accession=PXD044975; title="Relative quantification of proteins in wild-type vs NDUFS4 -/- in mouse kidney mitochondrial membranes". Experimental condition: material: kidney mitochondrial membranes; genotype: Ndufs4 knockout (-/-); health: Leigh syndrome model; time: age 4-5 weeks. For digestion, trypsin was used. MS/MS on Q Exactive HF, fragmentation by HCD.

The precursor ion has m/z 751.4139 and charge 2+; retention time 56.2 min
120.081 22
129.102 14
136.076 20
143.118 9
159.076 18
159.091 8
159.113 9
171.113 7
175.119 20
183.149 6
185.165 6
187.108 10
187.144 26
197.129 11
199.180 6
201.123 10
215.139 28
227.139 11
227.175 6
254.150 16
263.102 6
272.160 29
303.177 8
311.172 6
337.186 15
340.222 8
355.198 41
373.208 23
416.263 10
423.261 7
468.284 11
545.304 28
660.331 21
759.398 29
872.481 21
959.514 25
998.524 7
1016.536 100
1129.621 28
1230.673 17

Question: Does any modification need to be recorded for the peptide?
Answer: No, none.

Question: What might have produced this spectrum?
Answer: TGLTLGSLVDEIQR (0.99)

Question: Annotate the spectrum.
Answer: 175.12 = y1, 303.18 = y2, 416.26 = y3, 545.30 = y4, 660.33 = y5, 759.40 = y6, 872.48 = y7, 959.51 = y8, 1016.54 = y9, 1129.62 = y10, 1230.67 = y11, 159.08 = b2, 272.16 = b3, 373.21 = b4, 998.52 = y9-H2O, 254.15 = b3-H2O, 355.20 = b4-H2O, 468.28 = b5-H2O, 143.12 = int GL-CO, 171.11 = int GL, 187.14 = int LT-CO, 197.13 = int LT-H2O, 201.12 = int SL, 215.14 = int LT

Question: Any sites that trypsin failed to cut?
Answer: The peptide contains none.

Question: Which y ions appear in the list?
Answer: y1, y2, y3, y4, y5, y6, y7, y8, y9, y10 and y11.